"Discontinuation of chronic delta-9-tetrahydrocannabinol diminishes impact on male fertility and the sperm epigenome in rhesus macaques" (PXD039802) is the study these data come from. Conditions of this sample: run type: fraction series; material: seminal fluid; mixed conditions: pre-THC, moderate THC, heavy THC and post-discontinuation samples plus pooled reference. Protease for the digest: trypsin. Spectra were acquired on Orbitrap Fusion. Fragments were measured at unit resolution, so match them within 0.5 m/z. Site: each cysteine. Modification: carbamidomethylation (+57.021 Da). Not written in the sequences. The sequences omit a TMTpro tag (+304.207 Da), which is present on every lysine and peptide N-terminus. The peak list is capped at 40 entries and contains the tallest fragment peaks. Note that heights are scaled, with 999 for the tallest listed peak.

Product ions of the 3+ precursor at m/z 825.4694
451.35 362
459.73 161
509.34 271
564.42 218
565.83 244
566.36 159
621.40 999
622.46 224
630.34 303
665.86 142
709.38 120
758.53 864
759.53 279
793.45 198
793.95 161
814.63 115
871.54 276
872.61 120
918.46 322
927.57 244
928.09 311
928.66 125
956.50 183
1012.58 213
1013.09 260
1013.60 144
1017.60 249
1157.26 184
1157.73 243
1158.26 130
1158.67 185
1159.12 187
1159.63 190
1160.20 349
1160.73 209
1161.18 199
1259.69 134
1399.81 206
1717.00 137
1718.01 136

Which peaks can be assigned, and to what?
451.35 [y1] | 459.73 [b5^2] | 509.34 [b6^2] | 564.42 [y2] | 565.83 [b7^2] | 621.40 [y3] | 622.46 [y3 13C] | 630.34 [b8^2] | 665.86 [b9^2] | 709.38 [b10^2] | 758.53 [y4] | 759.53 [y4 13C] | 793.45 [b11-H2O^2] | 871.54 [y5] | 872.61 [y5 13C] | 918.46 [b5] | 927.57 [b13^2] | 1017.60 [b6] | 1259.69 [b8] | 1399.81 [b10-H2O] | 1717.00 [b12] | 1718.01 [b12 13C]

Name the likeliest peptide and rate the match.
ENQLEVLEASWLHGLK (firm, 99%)

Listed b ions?
b5, b6, b7, b8, b9, b10, b12 and b13.

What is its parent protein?
Leucine rich alpha-2-glycoprotein 1 (LRG1, F7HCV8), residues 185 to 200 (not unique: other genes encoding it, 1).